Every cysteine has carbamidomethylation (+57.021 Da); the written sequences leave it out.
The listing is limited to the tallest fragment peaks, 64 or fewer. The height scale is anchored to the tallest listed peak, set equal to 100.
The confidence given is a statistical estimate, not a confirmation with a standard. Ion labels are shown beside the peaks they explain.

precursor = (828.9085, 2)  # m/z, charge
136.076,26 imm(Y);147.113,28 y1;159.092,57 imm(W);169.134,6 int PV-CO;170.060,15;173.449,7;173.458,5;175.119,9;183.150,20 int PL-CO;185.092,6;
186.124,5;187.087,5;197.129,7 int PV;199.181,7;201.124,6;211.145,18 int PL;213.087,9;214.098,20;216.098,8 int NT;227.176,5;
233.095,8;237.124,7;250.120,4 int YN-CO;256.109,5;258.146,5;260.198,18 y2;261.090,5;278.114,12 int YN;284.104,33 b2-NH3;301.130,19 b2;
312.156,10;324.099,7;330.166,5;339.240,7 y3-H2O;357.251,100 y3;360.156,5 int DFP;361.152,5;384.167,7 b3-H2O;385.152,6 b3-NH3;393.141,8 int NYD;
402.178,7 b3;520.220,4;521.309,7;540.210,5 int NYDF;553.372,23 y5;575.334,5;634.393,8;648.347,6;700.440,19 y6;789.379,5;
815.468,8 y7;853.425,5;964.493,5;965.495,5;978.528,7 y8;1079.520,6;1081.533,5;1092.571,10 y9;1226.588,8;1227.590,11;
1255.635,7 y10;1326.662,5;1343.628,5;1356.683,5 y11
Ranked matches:
1. WNTYNYDFPVPLK - high, 99%
Formula: C81H109N17O21; Calculated monoisotopic mass: 1655.7984 Da; Error: +2.4 ppm; From protein: Peptidase S8/S53 domain-containing protein (HMPREF0397_1983, D5RFJ8); Residues: 559-571; Order not shown by the fragments: W1-N2, P9-V10

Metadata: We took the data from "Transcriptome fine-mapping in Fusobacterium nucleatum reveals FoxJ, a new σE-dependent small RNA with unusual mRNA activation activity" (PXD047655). Taxonomy: Fusobacterium nucleatum subsp. nucleatum ATCC 23726. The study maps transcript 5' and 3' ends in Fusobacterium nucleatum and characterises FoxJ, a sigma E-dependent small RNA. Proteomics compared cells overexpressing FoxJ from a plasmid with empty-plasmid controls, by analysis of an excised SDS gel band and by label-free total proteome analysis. The sample: strain: ATCC 23726; material: cells; genome: NZ_CP028109.1. Proteolysis: trypsin. How were the spectra acquired? On Orbitrap Fusion, using HCD.